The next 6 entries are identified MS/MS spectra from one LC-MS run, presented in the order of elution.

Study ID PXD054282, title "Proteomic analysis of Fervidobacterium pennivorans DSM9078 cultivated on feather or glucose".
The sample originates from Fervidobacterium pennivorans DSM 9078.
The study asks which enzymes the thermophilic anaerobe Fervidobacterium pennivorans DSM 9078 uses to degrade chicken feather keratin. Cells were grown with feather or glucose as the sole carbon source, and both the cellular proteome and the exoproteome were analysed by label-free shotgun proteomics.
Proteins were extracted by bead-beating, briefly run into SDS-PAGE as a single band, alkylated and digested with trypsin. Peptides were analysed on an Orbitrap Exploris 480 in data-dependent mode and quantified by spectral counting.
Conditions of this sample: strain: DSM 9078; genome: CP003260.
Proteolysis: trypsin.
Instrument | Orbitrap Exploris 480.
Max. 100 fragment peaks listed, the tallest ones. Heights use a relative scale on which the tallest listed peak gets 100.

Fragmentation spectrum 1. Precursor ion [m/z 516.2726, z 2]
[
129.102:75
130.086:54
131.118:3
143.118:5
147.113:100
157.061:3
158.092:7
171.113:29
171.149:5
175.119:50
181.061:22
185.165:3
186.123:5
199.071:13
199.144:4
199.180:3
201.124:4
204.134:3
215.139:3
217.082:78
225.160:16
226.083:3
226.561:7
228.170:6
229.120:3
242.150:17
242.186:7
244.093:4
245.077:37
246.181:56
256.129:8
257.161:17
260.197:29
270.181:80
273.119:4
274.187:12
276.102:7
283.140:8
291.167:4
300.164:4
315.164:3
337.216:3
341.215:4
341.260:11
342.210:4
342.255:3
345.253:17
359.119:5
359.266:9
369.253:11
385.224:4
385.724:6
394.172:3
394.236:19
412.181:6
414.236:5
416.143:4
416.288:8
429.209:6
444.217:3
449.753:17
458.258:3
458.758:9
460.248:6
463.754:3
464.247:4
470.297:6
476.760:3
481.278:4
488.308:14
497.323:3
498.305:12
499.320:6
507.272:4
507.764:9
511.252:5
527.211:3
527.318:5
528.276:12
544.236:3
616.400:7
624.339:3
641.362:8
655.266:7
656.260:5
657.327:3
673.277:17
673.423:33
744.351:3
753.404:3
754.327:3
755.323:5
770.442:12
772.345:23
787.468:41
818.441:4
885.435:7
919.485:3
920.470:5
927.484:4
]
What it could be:
* DENGKEVLK (0.99)
Molecular formula: C43H74N12O17
Monoisotopic mass: 1030.5295 Da
Explained intensity: 55%
Fragment ions: 129.10: y1-H2O, 130.09: y1-NH3, 147.11: y1, 186.12: internal-GK, 201.12: internal-EV-CO, 217.08: a2, 226.08: internal-EN-H2O, 229.12: internal-EV, 242.19: y2-H2O, 244.09: internal-EN, 245.08: b2, 260.20: y2, 300.16: internal-NGK, 315.16: internal-GKE, 337.22: y6++, 359.12: b3, 359.27: y3, 385.72: y7-NH3++, 394.24: y7++, 414.24: internal-GKEV, 416.14: b4, 429.21: internal-ENGK, 449.75: y8-H2O++, 458.76: y8++, 470.30: y4-H2O, 488.31: y4, 507.27: prec-H2O++, 507.76: prec-NH3++, 527.21: b5-NH3, 544.24: b5, 616.40: y5, 655.27: b6-H2O, 656.26: b6-NH3, 673.28: b6, 673.42: y6, 744.35: a7, 755.32: b7-NH3, 770.44: y7-NH3, 772.35: b7, 787.47: y7, 885.44: b8

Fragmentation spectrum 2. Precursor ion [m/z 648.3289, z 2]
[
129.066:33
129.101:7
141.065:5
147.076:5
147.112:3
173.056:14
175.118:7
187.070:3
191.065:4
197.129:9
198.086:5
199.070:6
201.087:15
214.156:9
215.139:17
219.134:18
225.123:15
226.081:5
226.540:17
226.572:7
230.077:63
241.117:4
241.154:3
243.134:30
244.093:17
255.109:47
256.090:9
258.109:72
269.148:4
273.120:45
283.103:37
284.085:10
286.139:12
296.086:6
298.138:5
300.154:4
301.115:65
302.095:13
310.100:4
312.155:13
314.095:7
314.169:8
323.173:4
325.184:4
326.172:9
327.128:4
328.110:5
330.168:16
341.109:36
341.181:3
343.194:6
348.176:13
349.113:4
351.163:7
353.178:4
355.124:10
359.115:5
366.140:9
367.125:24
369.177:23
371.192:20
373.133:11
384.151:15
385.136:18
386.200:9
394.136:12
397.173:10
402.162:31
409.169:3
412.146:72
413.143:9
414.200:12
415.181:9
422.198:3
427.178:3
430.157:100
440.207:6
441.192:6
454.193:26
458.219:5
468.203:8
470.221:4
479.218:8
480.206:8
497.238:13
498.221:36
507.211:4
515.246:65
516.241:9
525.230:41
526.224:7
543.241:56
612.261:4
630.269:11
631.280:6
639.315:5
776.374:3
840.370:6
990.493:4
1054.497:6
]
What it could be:
* QITLTDSDM(+15.99)KK (0.90)
Molecular formula: C53H94N14O21S
Monoisotopic mass: 1294.6439 Da
Explained intensity: 5%
Fragment ions: 129.10: y1-H2O, 147.11: y1, 214.16: a2, 225.12: b2-NH3, 325.18: b3-H2O, 326.17: b3-NH3, 343.19: b3, 639.32: prec-H2O++, 776.37: y7-CH4SO, 840.37: y7, 1054.50: y9

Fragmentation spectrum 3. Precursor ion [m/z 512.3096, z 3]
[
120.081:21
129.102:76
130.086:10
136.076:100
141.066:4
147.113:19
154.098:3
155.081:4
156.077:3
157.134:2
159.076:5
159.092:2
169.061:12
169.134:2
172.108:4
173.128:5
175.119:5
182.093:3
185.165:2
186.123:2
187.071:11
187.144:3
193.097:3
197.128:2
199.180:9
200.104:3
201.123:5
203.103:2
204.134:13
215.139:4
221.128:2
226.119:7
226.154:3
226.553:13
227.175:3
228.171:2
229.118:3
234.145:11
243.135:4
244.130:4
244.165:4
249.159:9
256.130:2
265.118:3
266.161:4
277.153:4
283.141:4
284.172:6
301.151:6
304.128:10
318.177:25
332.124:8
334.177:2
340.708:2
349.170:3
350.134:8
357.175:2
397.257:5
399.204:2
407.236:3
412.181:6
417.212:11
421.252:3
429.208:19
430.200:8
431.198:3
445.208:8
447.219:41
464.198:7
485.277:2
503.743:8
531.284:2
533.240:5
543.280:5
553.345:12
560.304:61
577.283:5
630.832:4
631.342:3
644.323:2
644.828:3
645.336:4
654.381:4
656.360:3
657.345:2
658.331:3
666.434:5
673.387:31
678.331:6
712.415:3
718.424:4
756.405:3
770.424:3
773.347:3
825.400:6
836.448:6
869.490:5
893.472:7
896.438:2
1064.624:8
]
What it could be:
* VKDKPGMLIGVLHK (0.90)
Molecular formula: C70H123N19O17S
Monoisotopic mass: 1533.9065 Da
Explained intensity: 20%
Fragment ions: 129.10: y1-H2O, 130.09: y1-NH3, 147.11: y1, 228.17: b2, 266.16: y2-H2O, 284.17: y2, 397.26: y3, 553.35: y5, 654.38: y12++, 666.43: y6, 718.42: y13++, 756.41: b7, 869.49: b8, 1064.62: y10

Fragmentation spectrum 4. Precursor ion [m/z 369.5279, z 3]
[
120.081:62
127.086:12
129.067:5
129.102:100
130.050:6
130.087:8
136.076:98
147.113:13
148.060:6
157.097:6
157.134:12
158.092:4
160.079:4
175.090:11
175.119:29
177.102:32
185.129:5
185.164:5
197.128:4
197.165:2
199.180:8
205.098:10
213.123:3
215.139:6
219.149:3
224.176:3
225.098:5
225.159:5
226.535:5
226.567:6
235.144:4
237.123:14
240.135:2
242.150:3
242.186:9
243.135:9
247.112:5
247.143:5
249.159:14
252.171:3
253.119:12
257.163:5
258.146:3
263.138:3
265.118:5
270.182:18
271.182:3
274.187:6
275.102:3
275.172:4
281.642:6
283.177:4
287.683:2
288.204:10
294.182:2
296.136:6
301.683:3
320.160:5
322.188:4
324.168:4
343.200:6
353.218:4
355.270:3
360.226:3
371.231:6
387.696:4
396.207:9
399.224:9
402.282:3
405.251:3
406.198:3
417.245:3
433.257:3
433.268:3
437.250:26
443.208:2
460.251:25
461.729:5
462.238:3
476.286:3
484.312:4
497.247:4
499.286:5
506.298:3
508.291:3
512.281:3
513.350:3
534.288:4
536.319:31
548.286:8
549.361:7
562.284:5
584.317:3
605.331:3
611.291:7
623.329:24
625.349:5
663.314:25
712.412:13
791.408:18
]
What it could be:
* IAMKDMEIR (0.90)
Molecular formula: C46H83N13O14S2
Monoisotopic mass: 1105.5624 Da
Explained intensity: 14%
Fragment ions: 157.13: a2, 158.09: y1-NH3, 175.12: y1, 185.13: b2, 288.20: y2, 387.70: y6-NH3++, 396.21: y6++, 417.25: y3, 461.73: y7++, 497.25: y8++, 548.29: y4, 663.31: y5, 791.41: y6

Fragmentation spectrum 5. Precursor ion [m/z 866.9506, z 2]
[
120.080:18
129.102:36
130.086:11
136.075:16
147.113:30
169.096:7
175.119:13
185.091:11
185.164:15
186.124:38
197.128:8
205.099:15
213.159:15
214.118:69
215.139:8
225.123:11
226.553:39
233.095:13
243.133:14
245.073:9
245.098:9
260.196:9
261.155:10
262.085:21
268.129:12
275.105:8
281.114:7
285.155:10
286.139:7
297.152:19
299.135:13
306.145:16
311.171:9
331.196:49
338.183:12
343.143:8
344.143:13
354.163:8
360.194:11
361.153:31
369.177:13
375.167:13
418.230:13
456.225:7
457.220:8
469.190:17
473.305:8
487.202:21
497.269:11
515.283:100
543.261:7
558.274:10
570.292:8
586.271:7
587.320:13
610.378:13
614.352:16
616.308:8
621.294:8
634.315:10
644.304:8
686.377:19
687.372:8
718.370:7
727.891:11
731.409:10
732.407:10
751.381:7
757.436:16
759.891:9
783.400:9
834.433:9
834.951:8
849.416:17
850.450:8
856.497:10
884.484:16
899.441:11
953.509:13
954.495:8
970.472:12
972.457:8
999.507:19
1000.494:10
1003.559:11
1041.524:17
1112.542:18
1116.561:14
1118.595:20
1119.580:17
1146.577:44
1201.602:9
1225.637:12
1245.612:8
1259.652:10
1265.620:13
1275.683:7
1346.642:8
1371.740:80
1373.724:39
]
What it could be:
* VLM(+15.99)NLFDGNVVPSPSK (0.99)
Molecular formula: C77H125N19O24S
Monoisotopic mass: 1731.8866 Da
Explained intensity: 32%
Fragment ions: 120.08: Imm-F, 129.10: y1-H2O, 130.09: y1-NH3, 147.11: y1, 185.16: a2, 213.16: b2, 331.20: y3, 360.19: b3, 369.18: internal-PSPS, 375.17: internal-LM(+15.99)N, 418.23: y4, 456.23: b4-H2O, 497.27: y5-H2O, 515.28: y5, 570.29: b5-NH3, 587.32: b5, 614.35: y6, 834.95: prec-CH4SO++, 849.42: b7, 884.48: y9, 999.51: y10, 1146.58: y11, 1201.60: b11-NH3, 1259.65: y12

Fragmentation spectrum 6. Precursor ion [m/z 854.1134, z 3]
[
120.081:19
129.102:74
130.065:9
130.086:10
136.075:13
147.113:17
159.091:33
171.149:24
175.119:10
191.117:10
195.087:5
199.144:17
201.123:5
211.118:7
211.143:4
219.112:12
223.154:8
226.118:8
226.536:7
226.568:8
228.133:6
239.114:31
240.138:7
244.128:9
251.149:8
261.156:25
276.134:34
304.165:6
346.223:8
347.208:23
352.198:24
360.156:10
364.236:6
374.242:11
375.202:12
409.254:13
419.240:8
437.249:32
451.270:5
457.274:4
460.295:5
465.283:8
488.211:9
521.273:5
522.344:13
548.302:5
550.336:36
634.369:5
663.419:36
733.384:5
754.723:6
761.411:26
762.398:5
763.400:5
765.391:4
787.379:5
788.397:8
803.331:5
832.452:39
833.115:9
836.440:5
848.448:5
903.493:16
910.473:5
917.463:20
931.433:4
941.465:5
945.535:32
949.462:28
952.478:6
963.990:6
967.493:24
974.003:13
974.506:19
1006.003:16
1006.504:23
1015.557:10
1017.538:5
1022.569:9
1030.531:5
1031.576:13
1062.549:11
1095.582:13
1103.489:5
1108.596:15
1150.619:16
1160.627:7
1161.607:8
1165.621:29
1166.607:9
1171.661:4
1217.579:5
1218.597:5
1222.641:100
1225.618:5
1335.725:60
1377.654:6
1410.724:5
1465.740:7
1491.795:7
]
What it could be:
* VVTHILPFDQWEKGFELM(+15.99)LNK (0.99)
Molecular formula: C120H182N28O32S
Monoisotopic mass: 2559.3196 Da
Explained intensity: 58%
Fragment ions: 120.08: Imm-F, 129.10: y1-H2O, 130.09: y1-NH3, 147.11: y1, 159.09: Imm-W, 171.15: a2, 199.14: b2, 244.13: y2-NH3, 261.16: y2, 352.20: internal-THI, 360.16: internal-PFD, 364.24: internal-HIL, 374.24: y3, 409.25: a4, 419.24: b4-H2O, 437.25: b4, 451.27: internal-VTHI, 457.27: y4-CH4SO, 465.28: internal-THIL, 488.21: internal-PFDQ, 521.27: y4, 522.34: a5, 548.30: y9++, 550.34: b5, 634.37: y5, 663.42: b6, 733.38: b12++, 763.40: y6, 803.33: internal-PFDQWE, 848.45: prec-NH3+++, 903.49: y8-CH4SO, 910.47: y7, 917.46: y15-CH4SO++, 949.46: y15++, 963.99: b16++, 967.49: y8, 974.00: y16-CH4SO++, 974.51: y16-CH4SO++ iso1, 1006.00: y16++, 1006.50: y16++ iso1, 1022.57: b9, 1062.55: y17++, 1095.58: y9, 1150.62: b10, 1160.63: y10-CH4SO, 1222.64: y20-NH3++, 1410.72: y11, 1465.74: b12